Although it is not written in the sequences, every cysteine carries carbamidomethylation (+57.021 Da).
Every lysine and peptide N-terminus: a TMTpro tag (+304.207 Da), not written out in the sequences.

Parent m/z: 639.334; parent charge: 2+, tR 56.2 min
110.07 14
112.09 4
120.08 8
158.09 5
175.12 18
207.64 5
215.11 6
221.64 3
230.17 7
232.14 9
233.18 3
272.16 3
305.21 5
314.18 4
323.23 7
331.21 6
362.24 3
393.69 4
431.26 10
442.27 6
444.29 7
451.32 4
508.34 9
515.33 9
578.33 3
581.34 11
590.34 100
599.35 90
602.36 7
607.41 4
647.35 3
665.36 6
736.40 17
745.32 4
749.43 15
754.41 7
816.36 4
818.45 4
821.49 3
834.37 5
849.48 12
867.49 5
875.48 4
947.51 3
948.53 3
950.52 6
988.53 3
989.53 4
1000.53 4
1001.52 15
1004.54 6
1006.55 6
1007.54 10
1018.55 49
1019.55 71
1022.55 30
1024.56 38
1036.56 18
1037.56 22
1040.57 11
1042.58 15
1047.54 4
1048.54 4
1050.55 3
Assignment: GS[Phospho]FSALVGR 99%
Mods: phosphorylation on S2; Elemental formula: C47[13C]7H90N13[15N]2O18P; Monoisotopic mass: 1276.6501 Da; Matched intensity: 34%; Cleavages seen: 8 of 8; Taxon: Homo sapiens; Measured neutral mass: 1276.653 Da; Order not fixed by the main ion series: none
Interpreted peaks: y1 175.12, y2 232.14, y3 331.21, y4 444.29, y5 515.33, y6 602.36, y7 749.43, b1 362.24, b5 834.37, y1-17 158.09, y2-17 215.11, y3-17 314.18, y8-98 818.45, b2-98 431.26, b3-98 578.33, b4-98 665.36, b4-18 745.32, b5-98 736.40, b5-18 816.36, b6-98 849.48, precursor-98^2+ 590.34, R-17 immonium 112.09, F immonium 120.08, cleaved tag 305.21

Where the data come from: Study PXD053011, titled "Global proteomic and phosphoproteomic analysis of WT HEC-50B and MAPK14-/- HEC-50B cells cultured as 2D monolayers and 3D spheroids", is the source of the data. The sample material stems from Homo sapiens. Proteins were cut into peptides with trypsin. Precursors were fragmented using HCD; instrument: Orbitrap Exploris 480.